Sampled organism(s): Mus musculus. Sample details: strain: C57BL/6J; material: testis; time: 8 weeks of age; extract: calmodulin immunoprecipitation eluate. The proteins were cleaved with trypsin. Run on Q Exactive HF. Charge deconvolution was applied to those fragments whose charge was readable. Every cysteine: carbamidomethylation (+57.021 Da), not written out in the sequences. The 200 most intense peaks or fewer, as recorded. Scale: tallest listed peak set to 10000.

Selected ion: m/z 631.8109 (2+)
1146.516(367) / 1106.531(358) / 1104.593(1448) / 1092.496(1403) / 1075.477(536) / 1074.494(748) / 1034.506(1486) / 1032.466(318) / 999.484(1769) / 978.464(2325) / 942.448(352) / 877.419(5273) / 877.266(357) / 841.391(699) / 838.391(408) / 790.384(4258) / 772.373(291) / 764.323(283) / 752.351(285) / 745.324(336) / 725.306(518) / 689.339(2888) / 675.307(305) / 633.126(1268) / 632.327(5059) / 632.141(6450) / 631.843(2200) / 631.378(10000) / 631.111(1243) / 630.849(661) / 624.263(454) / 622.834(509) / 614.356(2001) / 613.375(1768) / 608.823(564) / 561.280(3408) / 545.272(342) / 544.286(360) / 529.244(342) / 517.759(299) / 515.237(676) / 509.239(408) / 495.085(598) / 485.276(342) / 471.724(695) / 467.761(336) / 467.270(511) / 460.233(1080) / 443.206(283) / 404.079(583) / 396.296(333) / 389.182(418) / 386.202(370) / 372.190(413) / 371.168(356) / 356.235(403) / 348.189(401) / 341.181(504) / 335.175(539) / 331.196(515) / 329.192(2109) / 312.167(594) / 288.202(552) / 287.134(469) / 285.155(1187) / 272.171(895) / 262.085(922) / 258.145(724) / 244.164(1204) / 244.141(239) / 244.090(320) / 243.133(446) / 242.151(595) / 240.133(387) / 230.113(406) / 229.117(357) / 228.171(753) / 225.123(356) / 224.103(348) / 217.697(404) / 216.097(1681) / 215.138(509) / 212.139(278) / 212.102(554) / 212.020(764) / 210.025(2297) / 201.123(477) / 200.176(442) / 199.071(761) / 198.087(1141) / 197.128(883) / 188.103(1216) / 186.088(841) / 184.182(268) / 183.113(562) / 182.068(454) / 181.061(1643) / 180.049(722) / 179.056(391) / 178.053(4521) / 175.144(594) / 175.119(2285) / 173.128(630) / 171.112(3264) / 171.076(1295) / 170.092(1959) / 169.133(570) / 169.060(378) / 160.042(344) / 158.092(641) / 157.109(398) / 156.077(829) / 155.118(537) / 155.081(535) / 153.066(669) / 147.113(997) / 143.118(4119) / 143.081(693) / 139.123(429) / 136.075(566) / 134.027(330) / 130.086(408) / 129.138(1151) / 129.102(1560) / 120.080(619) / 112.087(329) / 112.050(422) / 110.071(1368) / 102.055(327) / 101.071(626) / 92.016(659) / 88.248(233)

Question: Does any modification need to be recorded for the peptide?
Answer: No modifications to list.

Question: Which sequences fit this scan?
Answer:
#1 VANTSTQTMGPR (confidence 99%)

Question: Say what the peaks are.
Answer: 877.419 is y8+, 790.384 is y7+, 143.118 is a2+, 561.280 is y5+, 171.112 is b2+, 689.339 is y6+, 978.464 is y9+, 175.119 is y1+, 329.192 is y3+, 1092.496 is y10+, 285.155 is b3+, 460.233 is y4+, 272.171 is y2+, 1074.494 is y10-H2O+, 158.092 is y1-NH3+, 101.071 is immonium Q, 312.167 is y3-NH3+, 1075.477 is y10-NH3+, 287.134 is int ANT, 157.109 is y1-H2O+, 386.202 is b4+, 1146.516 is y11-NH3+, 112.087 is immonium R-NH3, 772.373 is y7-H2O+, 443.206 is y4-NH3+

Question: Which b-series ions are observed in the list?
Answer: b2, b3 and b4.